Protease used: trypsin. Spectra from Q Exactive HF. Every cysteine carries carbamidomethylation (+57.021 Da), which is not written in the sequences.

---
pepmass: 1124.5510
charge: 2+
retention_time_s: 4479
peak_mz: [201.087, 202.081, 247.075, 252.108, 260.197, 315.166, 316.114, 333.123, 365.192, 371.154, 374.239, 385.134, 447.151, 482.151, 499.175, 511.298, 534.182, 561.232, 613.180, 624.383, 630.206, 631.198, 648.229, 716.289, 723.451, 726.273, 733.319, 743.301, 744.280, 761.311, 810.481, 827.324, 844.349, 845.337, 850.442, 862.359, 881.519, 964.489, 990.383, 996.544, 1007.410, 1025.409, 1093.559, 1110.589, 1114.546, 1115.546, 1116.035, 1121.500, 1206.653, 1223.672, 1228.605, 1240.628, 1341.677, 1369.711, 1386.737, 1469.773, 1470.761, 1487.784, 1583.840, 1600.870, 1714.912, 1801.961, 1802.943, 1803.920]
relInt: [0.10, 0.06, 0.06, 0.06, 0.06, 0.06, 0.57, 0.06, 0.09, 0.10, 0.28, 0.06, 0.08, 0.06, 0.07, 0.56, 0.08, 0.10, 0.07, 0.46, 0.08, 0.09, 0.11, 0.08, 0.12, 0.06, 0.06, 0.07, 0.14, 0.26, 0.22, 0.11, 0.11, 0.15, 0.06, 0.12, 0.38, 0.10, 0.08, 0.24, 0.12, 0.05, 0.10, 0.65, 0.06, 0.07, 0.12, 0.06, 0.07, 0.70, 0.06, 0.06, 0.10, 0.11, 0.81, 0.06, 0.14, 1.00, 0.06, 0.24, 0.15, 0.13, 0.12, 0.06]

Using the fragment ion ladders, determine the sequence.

The precursor's neutral mass is 2247.087 Da, given m/z 1124.5510 and charge 2+.

The y series is read from the C-terminus and starts from water plus a proton (19.018):
y2 260.197: +241.179 = a gap that fits K + L/I (order open)
y3 374.239: +114.042 = N
y4 511.298: +137.059 = H
y5 624.383: +113.085 = L/I
y6 723.451: +99.068 = V
y7 810.481: +87.030 = S
y8 881.519: +71.038 = A
y9 996.544: +115.025 = D
y10 1110.589: +114.045 = N
y11 1223.672: +113.083 = L/I
y12 1386.737: +163.065 = Y
y13 1487.784: +101.047 = T
y14 1600.870: +113.086 = L/I
y15 1714.912: +114.042 = N
Last y -> MH+ (whole peptide): 533.18 = a stretch that the mass alone does not identify

Start at 1.007 (a proton) and follow the b series from the N-terminus:
b2 201.087: +200.080 = a gap that fits A + E (order open)
b3 316.114: +115.027 = D
b4 447.151: +131.037 = M
b5 534.182: +87.031 = S
b6 648.229: +114.047 = N
b7 761.311: +113.082 = L/I
b8 862.359: +101.048 = T

Partial sequence: <200.080>DMSNLTYLNDASVLHN<241.179>. L = Leu or Ile.

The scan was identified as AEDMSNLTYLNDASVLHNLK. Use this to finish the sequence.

Gap 200.080 -> AE (200.080)
Gap 241.179 -> LK (241.179)
The whole peptide comes to 2247.084 Da, against 2247.087 measured.

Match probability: 0.99
Marked peaks:
260.197 → y2
374.239 → y3
511.298 → y4
624.383 → y5
723.451 → y6
810.481 → y7
881.519 → y8
996.544 → y9
1110.589 → y10
1223.672 → y11
1386.737 → y12
1487.784 → y13
1600.870 → y14
1714.912 → y15
201.087 → b2
316.114 → b3
447.151 → b4
534.182 → b5
648.229 → b6
761.311 → b7
862.359 → b8
1093.559 → y10-NH3
1206.653 → y11-NH3
1369.711 → y12-NH3
1469.773 → y13-H2O
1470.761 → y13-NH3
1583.840 → y14-NH3
631.198 → b6-NH3
743.301 → b7-H2O
744.280 → b7-NH3
844.349 → b8-H2O
845.337 → b8-NH3
1007.410 → b9-H2O
733.319 → a7
1115.546 → precursor-H2O^2
1116.035 → precursor-NH3^2
202.081 → int(SN)
247.075 → int(DM)
252.108 → int(HN)
315.166 → int(SNL)
333.123 → int(MSN)
365.192 → int(LHN)